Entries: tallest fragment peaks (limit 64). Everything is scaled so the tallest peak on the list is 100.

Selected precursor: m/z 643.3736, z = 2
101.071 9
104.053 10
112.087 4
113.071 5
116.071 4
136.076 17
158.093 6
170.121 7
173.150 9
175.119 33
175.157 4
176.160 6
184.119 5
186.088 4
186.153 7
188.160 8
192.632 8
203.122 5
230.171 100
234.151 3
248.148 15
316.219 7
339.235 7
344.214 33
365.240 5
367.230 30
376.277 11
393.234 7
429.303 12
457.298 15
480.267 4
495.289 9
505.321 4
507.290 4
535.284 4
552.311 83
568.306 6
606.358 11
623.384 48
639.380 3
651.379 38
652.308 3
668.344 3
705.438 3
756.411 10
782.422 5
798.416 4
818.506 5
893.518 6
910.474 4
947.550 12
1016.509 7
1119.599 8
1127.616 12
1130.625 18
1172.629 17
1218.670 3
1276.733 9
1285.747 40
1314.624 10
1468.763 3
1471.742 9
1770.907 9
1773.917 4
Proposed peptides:
  [+229.1629]-YSTSLEK[+229.1629]: 0.90
Modifications: a TMT 6/10/11-plex tag on the N-terminus and a TMT 6/10/11-plex tag on K7; Chemical formula: C52[13C]8H98N10[15N]2O18; Explained intensity: 29%; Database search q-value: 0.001; Protein match: Spliceosome associated factor 3, U4/U6 recycling protein (SART3, Q15020); Organism: Homo sapiens
Assignments:
136.076  imm Y
230.171  intact tag
344.214  y4-18^2
365.240  a1
376.277  y1
393.234  b1
480.267  b2
505.321  y2
668.344  b4
705.438  y4
893.518  y6
910.474  b6
1285.747  precursor

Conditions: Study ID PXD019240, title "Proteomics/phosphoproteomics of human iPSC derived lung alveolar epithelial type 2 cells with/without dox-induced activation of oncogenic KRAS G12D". The material is from Homo sapiens. Recorded for this sample: strain: iPSC line with NKX2-1 GFP and SFTPC tdTomato reporters; material: iPSC-derived alveolar epithelial type 2 cells; genotype: doxycycline-inducible KRAS G12D in AAVS1; extract: whole proteome; tmt mix: doxycycline vs vehicle. For digestion, trypsin was used. Acquired on Q Exactive HF-X. Fragment m/z values are singly charged equivalents where a charge could be assigned, and as recorded otherwise.